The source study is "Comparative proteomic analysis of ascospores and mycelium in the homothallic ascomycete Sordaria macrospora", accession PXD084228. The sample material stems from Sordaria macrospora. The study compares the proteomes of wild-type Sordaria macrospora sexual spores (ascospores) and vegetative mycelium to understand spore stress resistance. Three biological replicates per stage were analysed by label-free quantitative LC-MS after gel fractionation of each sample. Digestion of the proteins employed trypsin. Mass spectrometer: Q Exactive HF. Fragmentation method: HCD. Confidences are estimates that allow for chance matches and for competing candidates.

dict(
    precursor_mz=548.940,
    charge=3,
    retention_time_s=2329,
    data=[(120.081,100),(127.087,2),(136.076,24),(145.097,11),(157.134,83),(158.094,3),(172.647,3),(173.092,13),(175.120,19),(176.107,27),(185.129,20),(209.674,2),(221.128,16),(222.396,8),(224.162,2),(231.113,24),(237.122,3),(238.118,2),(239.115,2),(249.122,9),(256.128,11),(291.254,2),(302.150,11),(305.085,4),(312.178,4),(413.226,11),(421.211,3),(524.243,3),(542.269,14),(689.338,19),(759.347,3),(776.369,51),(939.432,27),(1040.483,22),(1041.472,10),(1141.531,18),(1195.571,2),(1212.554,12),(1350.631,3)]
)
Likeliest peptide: ALFTATTYSFETHR
Certainty: high, 99%
Chemical formula: C75H109N19O23; Cleavages seen: 10 of 13; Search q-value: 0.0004; Taxon: Sordaria macrospora; Measured neutral mass: 1643.798 Da; Stretches of unproven order: A1-L2, F3-A5
Fragment matches:
imm F	120.081
imm Y	136.076
int. TA-CO	145.097
a(2)	157.134
y(1)-NH3	158.094
int. TA	173.092
y(1)	175.120
b(2)	185.129
int. FT-CO	221.128
int. FT-H2O	231.113
int. TH	239.115
int. FT	249.122
y(2)	312.178
y(3)	413.226
int. FTAT	421.211
y(4)	542.269
y(5)	689.338
y(6)-NH3	759.347
y(6)	776.369
y(7)	939.432
y(8)	1040.483
y(9)	1141.531